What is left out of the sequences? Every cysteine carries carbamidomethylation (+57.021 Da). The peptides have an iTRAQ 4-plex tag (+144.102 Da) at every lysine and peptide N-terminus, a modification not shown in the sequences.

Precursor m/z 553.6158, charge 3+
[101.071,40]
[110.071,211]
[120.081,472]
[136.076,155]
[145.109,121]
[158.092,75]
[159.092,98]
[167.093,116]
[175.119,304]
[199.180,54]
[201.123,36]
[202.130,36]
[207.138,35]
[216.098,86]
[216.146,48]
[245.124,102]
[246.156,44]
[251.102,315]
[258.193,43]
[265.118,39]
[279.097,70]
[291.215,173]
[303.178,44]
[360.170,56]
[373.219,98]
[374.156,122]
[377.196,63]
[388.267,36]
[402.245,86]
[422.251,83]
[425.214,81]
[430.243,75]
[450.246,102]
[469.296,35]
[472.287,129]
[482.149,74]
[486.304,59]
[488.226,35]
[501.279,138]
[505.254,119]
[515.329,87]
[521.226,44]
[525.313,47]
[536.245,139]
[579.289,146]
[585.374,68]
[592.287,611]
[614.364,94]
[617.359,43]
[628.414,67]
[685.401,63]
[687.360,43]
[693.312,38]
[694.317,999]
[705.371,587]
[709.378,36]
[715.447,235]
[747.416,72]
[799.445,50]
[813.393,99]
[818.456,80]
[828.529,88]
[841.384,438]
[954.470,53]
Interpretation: ASFEDFIISQMAR - 0.99
Mods: only the fixed ones
Formula: C71[13C]3H115N18[15N]O22S
Precursor mass error: -0.0 ppm
Share of listed intensity explained: 57%
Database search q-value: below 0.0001
Protein's organism: Mus musculus
Order not shown by the fragments: none
Annotated peaks: 694.317 = b5 | 592.287 = y5 | 705.371 = y6 | 120.081 = imm F | 841.384 = b6 | 175.119 = y1 | 579.289 = b4 | 145.109 = cleaved tag | 505.254 = y4 | 450.246 = b3 | 813.393 = a6 | 216.098 = internal SQ | 422.251 = a3 | 818.456 = y7 | 158.092 = y1-NH3 | 377.196 = y3 | 360.170 = y3-NH3 | 954.470 = b7 | 216.146 = b1 | 246.156 = y2 | 303.178 = b2 | 687.360 = y6-H2O | 101.071 = imm Q | 201.123 = internal IS | 488.226 = y4-NH3

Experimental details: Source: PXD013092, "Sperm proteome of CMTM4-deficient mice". Sample origin: Mus musculus. Digestion was done with trypsin. The spectra were recorded on Q Exactive.